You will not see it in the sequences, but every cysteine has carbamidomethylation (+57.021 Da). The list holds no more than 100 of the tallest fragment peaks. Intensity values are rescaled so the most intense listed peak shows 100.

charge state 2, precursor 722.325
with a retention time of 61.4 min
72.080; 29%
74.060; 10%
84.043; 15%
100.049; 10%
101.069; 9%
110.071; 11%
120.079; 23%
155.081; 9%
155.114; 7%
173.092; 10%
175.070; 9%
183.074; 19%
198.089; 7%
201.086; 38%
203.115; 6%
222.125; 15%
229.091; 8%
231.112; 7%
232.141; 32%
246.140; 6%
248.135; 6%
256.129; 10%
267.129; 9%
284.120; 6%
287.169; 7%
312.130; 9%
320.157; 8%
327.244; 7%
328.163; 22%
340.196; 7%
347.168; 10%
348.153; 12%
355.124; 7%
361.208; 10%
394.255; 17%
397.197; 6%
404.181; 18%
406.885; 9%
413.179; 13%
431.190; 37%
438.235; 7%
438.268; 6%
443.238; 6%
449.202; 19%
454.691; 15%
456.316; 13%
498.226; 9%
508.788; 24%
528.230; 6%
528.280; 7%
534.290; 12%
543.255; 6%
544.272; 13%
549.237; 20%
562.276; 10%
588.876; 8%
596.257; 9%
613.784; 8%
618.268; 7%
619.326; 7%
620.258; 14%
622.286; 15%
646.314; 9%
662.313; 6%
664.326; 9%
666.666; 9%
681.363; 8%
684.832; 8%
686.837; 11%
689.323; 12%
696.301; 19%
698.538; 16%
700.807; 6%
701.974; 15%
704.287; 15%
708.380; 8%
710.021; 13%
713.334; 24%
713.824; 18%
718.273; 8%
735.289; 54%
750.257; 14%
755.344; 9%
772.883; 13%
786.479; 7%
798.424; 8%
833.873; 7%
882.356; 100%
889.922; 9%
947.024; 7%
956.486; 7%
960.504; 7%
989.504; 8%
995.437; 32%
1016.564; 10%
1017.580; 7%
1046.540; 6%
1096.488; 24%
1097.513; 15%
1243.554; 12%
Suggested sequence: EAFTLFDTDGDGR
Reliability: almost certain
Close rivals: none found
Formula: C62H90N16O24
Monoisotopic mass: 1442.6314 Da
Bond coverage: 9 of 12
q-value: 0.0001
Measured neutral mass: 1442.635 Da
Residues the ladder does not order: E1-A2, T8-D9, G12-R13
Peak assignments:
74.060 → Imm-T
84.043 → Imm-E-H2O
120.079 → Imm-F
173.092 → a2
183.074 → b2-H2O
201.086 → b2
232.141 → y2
320.157 → a3
347.168 → y3
348.153 → b3
404.181 → y4
431.190 → b4-H2O
449.202 → b4
498.226 → y9++
534.290 → a5
544.272 → b5-H2O
562.276 → b5
620.258 → y6
622.286 → y11++
713.824 → precursor-NH3++
718.273 → y7-NH3
735.289 → y7
882.356 → y8
995.437 → y9
1096.488 → y10
1243.554 → y11

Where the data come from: This one is from Morus alba. The sample: material: suspension culture cells; extract: total protein, phenol extraction, tryptic digest. Protein digestion was performed with trypsin. Note that the data were acquired on 6550 iFunnel Q-TOF LC/MS with CID fragmentation.